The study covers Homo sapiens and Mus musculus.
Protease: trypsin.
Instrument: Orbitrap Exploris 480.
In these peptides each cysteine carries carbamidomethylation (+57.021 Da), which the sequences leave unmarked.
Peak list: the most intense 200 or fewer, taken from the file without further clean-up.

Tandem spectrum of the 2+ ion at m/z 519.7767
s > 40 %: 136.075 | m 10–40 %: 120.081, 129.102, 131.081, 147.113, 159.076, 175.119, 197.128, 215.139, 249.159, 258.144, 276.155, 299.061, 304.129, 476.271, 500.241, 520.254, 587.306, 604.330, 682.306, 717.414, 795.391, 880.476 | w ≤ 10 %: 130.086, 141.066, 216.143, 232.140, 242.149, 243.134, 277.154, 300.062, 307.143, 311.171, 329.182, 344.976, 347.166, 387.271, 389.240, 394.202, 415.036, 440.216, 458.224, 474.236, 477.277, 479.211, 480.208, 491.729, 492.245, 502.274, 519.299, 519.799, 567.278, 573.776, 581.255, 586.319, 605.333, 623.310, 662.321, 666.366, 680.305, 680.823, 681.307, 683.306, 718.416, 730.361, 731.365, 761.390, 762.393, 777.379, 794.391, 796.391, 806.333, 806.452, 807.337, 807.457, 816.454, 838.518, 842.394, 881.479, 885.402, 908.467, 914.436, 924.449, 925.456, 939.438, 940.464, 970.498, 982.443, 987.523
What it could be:
1. GTYLQSIEK [confident]
Intensity explained: 59%; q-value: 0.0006; Measured neutral mass: 1037.539 Da
Fragment ions: imm Y 136.075; internal-IE-CO 215.139; y6 717.414; internal-YL-CO 249.159; y5 604.330; y1-H2O 129.102; y1 147.113; y4 476.271; a2 131.081; b3-H2O 304.129; y5-NH3 587.306; y2-H2O 258.144; y7 880.476; b2 159.076; y2 276.155; internal-IE-CO 13C 216.143; internal-IE 243.134; y1-NH3 130.086; y5-H2O 586.319; internal-LQS-H2O 311.171; b2-H2O 141.066; internal-YL 277.154; y6 13C 718.416; internal-LQS 329.182; y3 389.240; internal-LQ 242.149; y5 13C 605.333; y7 13C 881.479; y4 13C 477.277; internal-QSIE 458.224; internal-YLQS 492.245